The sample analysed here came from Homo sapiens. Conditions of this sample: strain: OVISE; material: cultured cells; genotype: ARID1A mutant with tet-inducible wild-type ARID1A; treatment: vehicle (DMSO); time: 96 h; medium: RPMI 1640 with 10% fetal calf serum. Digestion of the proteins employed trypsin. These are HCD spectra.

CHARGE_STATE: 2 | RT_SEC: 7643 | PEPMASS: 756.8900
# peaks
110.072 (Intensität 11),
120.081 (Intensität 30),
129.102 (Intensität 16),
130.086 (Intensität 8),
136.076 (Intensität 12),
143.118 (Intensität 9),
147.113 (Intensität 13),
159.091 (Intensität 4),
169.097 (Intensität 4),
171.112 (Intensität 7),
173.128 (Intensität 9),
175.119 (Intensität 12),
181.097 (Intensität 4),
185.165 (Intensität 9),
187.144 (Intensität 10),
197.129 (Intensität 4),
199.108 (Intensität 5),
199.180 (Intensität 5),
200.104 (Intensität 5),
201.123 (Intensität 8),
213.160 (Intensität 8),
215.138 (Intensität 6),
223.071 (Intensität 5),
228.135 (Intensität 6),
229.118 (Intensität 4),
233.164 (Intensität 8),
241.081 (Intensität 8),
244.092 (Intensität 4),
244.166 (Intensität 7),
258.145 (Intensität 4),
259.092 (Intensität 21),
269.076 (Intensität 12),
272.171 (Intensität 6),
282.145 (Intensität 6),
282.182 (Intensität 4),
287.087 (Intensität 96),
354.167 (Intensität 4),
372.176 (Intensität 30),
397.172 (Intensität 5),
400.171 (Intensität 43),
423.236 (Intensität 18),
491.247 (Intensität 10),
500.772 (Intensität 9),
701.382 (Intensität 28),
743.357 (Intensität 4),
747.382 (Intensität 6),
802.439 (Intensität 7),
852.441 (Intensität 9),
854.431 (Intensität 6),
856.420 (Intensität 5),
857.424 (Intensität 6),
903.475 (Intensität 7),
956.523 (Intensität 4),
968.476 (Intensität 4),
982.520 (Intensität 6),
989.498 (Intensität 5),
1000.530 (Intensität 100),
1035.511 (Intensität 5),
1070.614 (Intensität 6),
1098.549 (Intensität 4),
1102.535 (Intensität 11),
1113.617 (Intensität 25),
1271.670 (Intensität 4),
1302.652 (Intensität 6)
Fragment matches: y1-H2O 129.102, y1-NH3 130.086, y1 147.113, internal-PT-CO 171.112, internal-IS-CO 173.128, internal-PT-H2O 181.097, internal-PT 199.108, internal-IS 201.123, y2-NH3 258.145, a2 259.092, b2-H2O 269.076, b2 287.087, a3 372.176, b3 400.171, y4 491.247, y9(2+) 500.772, y6 701.382, y8 903.475, y9-H2O 982.520, y9 1000.530, y10 1113.617
Sequence: [Acetyl]-DEILPTTPISEQK - 99%
Calculated mass: 1511.7719 Da | Error: -4.3 ppm | Protein: Small ribosomal subunit protein uS3 (RPS3, P23396) | Protein positions: 215-227 | Protein's organism: Homo sapiens | Neutral mass: 1511.765 Da | Residues whose order the peaks leave open: D1-E2, P8-I9, S10-Q12